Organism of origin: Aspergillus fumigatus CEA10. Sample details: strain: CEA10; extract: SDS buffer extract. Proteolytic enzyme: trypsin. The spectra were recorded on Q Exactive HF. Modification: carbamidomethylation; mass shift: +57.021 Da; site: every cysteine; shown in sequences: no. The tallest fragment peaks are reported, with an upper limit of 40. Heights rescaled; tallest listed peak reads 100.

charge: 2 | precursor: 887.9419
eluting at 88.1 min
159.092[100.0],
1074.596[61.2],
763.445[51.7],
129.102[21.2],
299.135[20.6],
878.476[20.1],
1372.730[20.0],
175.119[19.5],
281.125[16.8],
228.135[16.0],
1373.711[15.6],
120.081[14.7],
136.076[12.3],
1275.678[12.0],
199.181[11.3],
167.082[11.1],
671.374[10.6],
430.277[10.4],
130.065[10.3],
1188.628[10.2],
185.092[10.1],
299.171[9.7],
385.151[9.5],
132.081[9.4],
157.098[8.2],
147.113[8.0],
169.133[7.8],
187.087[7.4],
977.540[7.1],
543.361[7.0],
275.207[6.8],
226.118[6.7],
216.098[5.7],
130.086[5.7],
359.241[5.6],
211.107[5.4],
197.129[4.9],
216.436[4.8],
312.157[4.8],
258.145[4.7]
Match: ESWPSNPVDGYIAAIR (confident)
Modified residues: none | Formula: C80H119N21O25 | Precursor mass error: +0.4 ppm | Matched intensity: 71% | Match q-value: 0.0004 | Organism: Aspergillus fumigatus | Residues whose order the peaks leave open: E1-W3, G10-Y11, A14-I15
Matched peaks:
136.076: Y immonium
157.098: int. PS-CO
159.092: W immonium
167.082: int. PS-H2O
169.133: int. PV-CO
175.119: y1
185.092: int. PS
197.129: int. PV
281.125: int. PSN-H2O
299.135: int. PSN
312.157: int. PVD
359.241: y3
385.151: b3-H2O
430.277: y4
543.361: y5
763.445: y7
878.476: y8
977.540: y9
1074.596: y10
1188.628: y11
1275.678: y12
1372.730: y13